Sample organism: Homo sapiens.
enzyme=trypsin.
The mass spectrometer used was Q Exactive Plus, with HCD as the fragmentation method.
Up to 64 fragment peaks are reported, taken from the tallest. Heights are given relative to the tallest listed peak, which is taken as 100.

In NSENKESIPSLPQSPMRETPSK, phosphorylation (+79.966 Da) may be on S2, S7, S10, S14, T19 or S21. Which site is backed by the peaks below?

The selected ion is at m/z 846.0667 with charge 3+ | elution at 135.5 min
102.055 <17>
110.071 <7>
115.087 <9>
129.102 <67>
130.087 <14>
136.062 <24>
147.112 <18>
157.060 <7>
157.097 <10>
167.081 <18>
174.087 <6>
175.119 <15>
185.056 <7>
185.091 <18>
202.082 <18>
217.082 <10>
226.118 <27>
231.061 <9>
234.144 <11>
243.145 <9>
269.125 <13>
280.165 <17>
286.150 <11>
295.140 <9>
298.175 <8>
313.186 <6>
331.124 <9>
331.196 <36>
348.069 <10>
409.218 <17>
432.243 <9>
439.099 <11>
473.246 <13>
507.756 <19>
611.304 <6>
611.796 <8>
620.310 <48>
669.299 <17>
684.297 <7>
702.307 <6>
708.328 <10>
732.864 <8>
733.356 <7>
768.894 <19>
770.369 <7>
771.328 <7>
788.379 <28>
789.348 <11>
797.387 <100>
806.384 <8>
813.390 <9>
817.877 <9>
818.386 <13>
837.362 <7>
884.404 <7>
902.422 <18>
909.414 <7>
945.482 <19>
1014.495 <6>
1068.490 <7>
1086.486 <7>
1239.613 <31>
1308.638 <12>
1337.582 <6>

Modification site S14, peptide NSENKESIPSLPQS(+79.97)PMRETPSK. A modification at S14 accounts for y11++ at 669.299 and y11 at 1337.582, whereas one at S10 does not. Fits S14, not T19: y4 at 432.243, y8++ at 473.246 and y8 at 945.482. Modification at S14 explains y11++ at 669.299, b7 at 789.348 and b8 at 902.422; modification at S7 does not.

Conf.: high, 99%
Assignments: imm. E 102.055; y1-H2O 129.102; y1-NH3 130.087; y1 147.112; y3-H2O++ 157.097; internal PS-H2O 167.081; a2 174.087; b2-NH3 185.056; internal PS 185.091; b2 202.082; internal SE 217.082; internal PQ 226.118; y2 234.144; internal NK 243.145; internal SIP-H2O 280.165; internal RE 286.150; internal SIP 298.175; y3-H2O 313.186; b3 331.124; y3 331.196; y4 432.243; y8++ 473.246; y9-H3PO4++ 507.756; y11-H3PO4++ 620.310; y11++ 669.299; b6-H2O 684.297; b6 702.307; y14-H3PO4++ 768.894; b7-H2O 771.328; b7 789.348; precursor-H3PO4+++ 813.390; y14++ 817.877; y14++ isotope 818.386; b8-H2O 884.404; b8 902.422; y16-NH3++ 909.414; y8 945.482; y9-H3PO4 1014.495; b10-H2O 1068.490; y11-H3PO4 1239.613; y11 1337.582